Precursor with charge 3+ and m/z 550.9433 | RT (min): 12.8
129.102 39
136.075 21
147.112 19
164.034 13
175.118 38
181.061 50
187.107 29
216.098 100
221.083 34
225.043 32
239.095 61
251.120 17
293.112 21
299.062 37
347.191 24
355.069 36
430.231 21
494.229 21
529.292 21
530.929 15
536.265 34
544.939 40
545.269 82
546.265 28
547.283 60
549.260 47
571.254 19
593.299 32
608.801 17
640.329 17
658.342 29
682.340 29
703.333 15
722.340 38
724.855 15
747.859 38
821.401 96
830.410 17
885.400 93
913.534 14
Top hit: RMFGGPGTGSRPSSTR
Match confidence: 90%
Formula: C67H111N25O22S
Error: +1.5 ppm
Share of listed intensity explained: 34%
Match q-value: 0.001
Protein: Vimentin (VIM, A0A8C0N8E3)
Residues: 13-28
Organism: Canis lupus
Neutral mass: 1649.808 Da
Order not fixed by the main ion series: P6-G7, T8-R11, P12-T15
Assigned peaks:
129.102 39 unassigned
136.075 21 unassigned
147.112 19 unassigned
164.034 13 unassigned
175.118 38 y1
181.061 50 unassigned
187.107 29 unassigned
216.098 100 internal GTG
221.083 34 unassigned
225.043 32 unassigned
239.095 61 unassigned
251.120 17 unassigned
293.112 21 unassigned
299.062 37 unassigned
347.191 24 unassigned
355.069 36 unassigned
430.231 21 unassigned
494.229 21 unassigned
529.292 21 unassigned
530.929 15 unassigned
536.265 34 unassigned
544.939 40 prec-H2O+++
545.269 82 prec-NH3+++
546.265 28 unassigned
547.283 60 y5
549.260 47 b5
571.254 19 unassigned
593.299 32 unassigned
608.801 17 y13++
640.329 17 unassigned
658.342 29 unassigned
682.340 29 y14++
703.333 15 b7
722.340 38 unassigned
724.855 15 unassigned
747.859 38 y15++
821.401 96 unassigned
830.410 17 y8-NH3
885.400 93 unassigned
913.534 14 unassigned

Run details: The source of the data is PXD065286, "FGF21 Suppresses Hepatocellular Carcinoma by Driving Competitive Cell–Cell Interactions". Organism(s): Canis lupus familiaris. Conditions of this sample: strain: MDCK; material: cells; genotype: FLAG-tagged ASK1 stable expression with tetracycline-inducible Scrib shRNA; extract: biotin switch, anti-FLAG immunoprecipitation of ASK1, trypsin digest. For digestion, trypsin was used. Data acquired on Q Exactive.